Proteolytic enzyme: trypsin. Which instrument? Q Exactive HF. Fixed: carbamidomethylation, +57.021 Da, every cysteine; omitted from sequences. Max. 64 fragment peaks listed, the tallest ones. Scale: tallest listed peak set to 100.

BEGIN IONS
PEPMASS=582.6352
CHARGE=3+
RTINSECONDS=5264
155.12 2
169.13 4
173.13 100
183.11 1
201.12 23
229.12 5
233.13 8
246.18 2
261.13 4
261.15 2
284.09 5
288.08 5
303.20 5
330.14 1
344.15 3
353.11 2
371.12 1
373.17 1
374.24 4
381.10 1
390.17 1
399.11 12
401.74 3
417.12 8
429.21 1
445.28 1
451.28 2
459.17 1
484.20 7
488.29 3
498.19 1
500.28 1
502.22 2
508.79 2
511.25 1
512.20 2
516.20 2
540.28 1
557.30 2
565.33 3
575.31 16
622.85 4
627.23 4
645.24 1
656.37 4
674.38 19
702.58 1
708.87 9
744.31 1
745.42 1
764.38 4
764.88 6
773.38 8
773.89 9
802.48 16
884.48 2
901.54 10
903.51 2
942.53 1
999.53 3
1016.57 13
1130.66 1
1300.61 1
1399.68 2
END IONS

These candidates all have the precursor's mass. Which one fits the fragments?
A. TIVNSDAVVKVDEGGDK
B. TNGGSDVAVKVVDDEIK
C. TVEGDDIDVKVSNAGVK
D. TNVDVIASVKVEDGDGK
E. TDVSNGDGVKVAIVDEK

Answer: C

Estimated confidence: secure
Marked peaks: 173.13 a2; 183.11 b2-H2O; 201.12 b2; 229.12 VE internal; 246.18 y2; 288.08 GDD internal; 303.20 y3; 344.15 DDI internal; 374.24 y4; 401.74 y8^2; 417.12 EGDD internal; 451.28 y9^2; 459.17 DDID internal; 484.20 b5-H2O; 488.29 y5; 500.28 y10-NH3^2; 502.22 b5; 508.79 y10^2; 557.30 y6-H2O; 565.33 y11^2; 575.31 y6; 622.85 y12^2; 656.37 y7-H2O; 674.38 y7; 708.87 y14^2; 764.38 y15-H2O^2; 764.88 y15-NH3^2; 773.38 y15^2; 773.89 y15^2 13C; 802.48 y8; 901.54 y9; 1016.57 y10